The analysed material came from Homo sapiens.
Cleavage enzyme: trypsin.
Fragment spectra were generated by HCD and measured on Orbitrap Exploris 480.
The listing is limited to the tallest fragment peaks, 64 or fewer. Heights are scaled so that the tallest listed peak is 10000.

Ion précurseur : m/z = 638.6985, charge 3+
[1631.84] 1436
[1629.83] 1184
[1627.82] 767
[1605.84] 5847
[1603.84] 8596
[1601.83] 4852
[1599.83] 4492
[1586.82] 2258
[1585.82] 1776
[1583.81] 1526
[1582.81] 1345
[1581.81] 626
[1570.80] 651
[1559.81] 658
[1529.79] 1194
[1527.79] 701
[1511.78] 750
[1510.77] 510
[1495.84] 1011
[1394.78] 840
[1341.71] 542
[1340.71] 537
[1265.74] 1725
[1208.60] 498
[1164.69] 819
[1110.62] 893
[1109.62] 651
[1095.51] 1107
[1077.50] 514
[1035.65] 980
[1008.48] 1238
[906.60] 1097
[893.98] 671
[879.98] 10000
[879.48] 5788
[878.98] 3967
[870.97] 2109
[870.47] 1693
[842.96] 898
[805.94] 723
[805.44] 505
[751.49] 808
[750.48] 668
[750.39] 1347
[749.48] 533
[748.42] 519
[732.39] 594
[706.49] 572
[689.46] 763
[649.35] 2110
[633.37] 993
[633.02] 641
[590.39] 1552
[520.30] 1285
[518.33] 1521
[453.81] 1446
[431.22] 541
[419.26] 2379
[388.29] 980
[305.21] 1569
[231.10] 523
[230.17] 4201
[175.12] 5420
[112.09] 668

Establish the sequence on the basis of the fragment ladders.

The precursor m/z of 638.6985 at charge 3+ translates to a neutral mass of 1913.074 Da.

Starting from water plus a proton (19.018), the y series reads from the C-terminus:
y1 175.12: +156.10 = R
y3 706.49: +531.37 = perhaps K(+304.21) + V (order unknown)
y5 906.60: +200.11 = perhaps L/I + S, or T + V (order unknown)
y6 1035.65: +129.05 = E
y7 1164.69: +129.04 = E
y8 1265.74: +101.05 = T
y9 1394.78: +129.04 = E
y10 1495.84: +101.06 = T
Remaining mass between the last y ion and MH+: 418.24 = N with the terminal +304.21

b series, read from the N-terminus, beginning at a proton (1.007):
b1 419.26: +418.25 = N with the terminal +304.21
b2 520.30: +101.04 = T
b3 649.35: +129.05 = E
b4 750.39: +101.04 = T
b6 1008.48: +258.09 = a mass that would fit E + E
b7 1095.51: +87.03 = S
b8 1208.60: +113.09 = L/I
From the end of the b ladder to the whole peptide (MH+, less water): 687.47 = a stretch of undetermined residues

What the steps support is [TMTpro]-NTETEESL[531.37]R; they leave the rest open. Each L may be isoleucine.

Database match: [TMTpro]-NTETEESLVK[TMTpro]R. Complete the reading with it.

Gap 531.37 -> VK[TMTpro] (531.371)
Total: 1913.072 Da calculated, 1913.074 Da from the precursor.

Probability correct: 99%
Ion assignments:
175.12,y1
706.49,y3
906.60,y5
453.81,y5^2
1035.65,y6
518.33,y6^2
1164.69,y7
1265.74,y8
633.37,y8^2
1394.78,y9
1495.84,y10
748.42,y10^2
419.26,b1
520.30,b2
649.35,b3
750.39,b4
1008.48,b6
1095.51,b7
1208.60,b8
590.39,y2-17
689.46,y3-17
732.39,b4-18
1077.50,b7-18
633.02,p-17^3
112.09,immonium R-17
305.21,whole tag